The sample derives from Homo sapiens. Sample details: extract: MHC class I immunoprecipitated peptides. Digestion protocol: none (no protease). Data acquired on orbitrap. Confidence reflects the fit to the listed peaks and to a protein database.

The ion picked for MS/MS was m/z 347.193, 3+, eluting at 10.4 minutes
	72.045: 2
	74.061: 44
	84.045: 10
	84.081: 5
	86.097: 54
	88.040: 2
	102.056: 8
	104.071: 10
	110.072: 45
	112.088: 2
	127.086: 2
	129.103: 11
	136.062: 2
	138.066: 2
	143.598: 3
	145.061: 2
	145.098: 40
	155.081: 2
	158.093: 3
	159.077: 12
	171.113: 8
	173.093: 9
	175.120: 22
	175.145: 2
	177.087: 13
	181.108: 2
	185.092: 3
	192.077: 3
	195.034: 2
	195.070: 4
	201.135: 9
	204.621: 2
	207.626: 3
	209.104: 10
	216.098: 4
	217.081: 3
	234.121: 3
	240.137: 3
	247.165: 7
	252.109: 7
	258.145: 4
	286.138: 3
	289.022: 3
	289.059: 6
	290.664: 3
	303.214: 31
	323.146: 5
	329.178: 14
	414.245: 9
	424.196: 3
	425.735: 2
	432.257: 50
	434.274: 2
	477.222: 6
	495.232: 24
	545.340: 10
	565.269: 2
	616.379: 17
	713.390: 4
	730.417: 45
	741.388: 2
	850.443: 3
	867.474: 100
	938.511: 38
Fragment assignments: 74.061: a1; 84.045: Imm-E-18; 84.081: Imm-K-17; 86.097: Imm-L/I; 102.056: Imm-E; 110.072: Imm-H; 112.088: Imm-R-17; 143.598: y2-17(2+); 145.098: a2; 155.081: b2-18; 158.093: y1-17; 173.093: b2; 175.120: y1; 181.108: internal-AH-28; 207.626: y3-18(2+); 209.104: internal-AH; 240.137: internal-EK-18; 252.109: internal-HN; 258.145: internal-EK; 303.214: y2; 323.146: internal-AHN; 414.245: y3-18; 424.196: b4; 425.735: y7-17(2+); 432.257: y3; 477.222: b5-18; 495.232: b5; 545.340: y4; 616.379: y5; 713.390: y6-17; 730.417: y6; 850.443: y7-17; 867.474: y7; 938.511: y8
Top candidate: TAHNAIEKR (almost certain)
PTMs: none
Elemental formula: C43H74N16O14
Intensity explained: 81%
Cleavages seen: 8 of 8
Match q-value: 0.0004
Protein match: Sterol regulatory element-binding protein 1 (SREBF1, P36956)
Protein positions: 326-334
Order not shown by the fragments: none